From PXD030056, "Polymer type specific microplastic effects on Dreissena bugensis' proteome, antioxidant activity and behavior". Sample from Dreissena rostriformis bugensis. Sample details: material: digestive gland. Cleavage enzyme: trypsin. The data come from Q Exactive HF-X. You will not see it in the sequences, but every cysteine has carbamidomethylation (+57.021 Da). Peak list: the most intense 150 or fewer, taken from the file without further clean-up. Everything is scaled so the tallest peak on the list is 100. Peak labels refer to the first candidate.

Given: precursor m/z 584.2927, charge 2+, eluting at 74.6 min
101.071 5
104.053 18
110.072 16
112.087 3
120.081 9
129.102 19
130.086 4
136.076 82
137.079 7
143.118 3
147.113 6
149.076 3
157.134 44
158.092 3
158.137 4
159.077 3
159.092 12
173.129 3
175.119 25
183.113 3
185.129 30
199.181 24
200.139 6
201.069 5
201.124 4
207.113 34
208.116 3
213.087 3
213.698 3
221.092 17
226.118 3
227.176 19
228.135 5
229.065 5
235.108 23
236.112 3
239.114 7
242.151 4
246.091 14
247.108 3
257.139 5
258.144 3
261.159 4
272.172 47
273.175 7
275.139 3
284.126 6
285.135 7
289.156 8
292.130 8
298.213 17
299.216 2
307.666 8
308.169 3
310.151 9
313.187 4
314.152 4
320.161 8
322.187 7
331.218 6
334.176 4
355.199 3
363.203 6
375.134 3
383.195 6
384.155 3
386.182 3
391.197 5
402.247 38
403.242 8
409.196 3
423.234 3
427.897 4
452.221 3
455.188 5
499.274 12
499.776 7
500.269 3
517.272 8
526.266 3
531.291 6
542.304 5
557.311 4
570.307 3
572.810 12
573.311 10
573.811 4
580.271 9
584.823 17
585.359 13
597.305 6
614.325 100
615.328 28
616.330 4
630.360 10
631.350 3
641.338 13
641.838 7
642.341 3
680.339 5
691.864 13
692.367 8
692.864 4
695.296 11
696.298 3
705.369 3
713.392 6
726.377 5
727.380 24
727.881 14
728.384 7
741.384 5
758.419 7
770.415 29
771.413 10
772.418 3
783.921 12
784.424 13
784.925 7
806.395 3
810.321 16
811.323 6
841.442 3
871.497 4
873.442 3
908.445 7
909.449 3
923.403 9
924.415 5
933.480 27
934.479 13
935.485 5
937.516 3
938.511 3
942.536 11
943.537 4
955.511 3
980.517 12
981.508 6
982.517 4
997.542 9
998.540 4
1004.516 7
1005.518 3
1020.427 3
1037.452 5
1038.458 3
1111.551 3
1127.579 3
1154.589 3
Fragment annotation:
112.09  immonium R-NH3
136.08  immonium Y
137.08  immonium Y 13C
158.09  y1-NH3
175.12  y1
207.11  a2
208.12  a2 13C
228.14  int. AVG
235.11  b2
236.11  b2 13C
284.13  int. PDA
292.13  int. AYG
307.67  y6 2+
308.17  y6 2+ 13C
320.16  int. YGV
383.20  int. VPDA
391.20  int. AYGV
402.25  y4
455.19  b4
517.27  y5
614.33  y6
615.33  y6 13C
616.33  y6 13C2
713.39  y7
770.42  y8
771.41  y8 13C
772.42  y8 13C2
933.48  y9
934.48  y9 13C
935.49  y9 13C2
1004.52  y10
1005.52  y10 13C
Putative peptide: YAYGVPDAVGR (confidence 0.99)
Modified residues: none
Molecular formula: C53H78N14O16
Calculated mass: 1166.5720 Da
Bond coverage: 8 of 10
Protein match: Phytanoyl-CoA dioxygenase (DPMN_145385, A0A9D4F5X2)
Observed mass: 1166.571 Da